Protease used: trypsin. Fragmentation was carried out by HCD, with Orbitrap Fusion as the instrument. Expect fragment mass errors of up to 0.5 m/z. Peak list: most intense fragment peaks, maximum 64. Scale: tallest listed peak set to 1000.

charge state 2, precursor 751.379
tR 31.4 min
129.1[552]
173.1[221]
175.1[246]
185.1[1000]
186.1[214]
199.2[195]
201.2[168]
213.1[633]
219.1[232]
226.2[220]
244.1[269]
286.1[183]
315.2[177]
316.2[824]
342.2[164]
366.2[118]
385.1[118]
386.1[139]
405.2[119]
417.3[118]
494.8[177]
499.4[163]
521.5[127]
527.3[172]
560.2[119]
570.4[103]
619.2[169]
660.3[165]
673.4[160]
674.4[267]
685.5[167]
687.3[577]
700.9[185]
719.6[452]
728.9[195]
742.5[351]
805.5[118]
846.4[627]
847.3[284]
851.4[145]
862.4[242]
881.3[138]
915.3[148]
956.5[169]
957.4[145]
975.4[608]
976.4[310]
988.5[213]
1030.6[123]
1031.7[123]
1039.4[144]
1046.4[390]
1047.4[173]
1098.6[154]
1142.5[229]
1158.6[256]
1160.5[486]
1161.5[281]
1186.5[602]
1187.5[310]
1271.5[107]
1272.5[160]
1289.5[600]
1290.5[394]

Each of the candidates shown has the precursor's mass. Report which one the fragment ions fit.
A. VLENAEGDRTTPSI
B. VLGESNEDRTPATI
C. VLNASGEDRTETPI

The answer is A, VLENAEGDRTTPSI.

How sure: very high, 99%
Peak identities:
185.1	a2
213.1	b2
219.1	y2
316.2	y3
342.2	b3
417.3	y4
527.3	b5
674.4	y6
742.5	p-H2O²⁺
846.4	y8
847.3	y8 isotope
975.4	y9
976.4	y9 isotope
1046.4	y10
1047.4	y10 isotope
1142.5	y11-H2O
1158.6	a11
1160.5	y11
1161.5	y11 isotope
1186.5	b11
1187.5	b11 isotope
1271.5	y12-H2O
1272.5	y12-NH3
1289.5	y12
1290.5	y12 isotope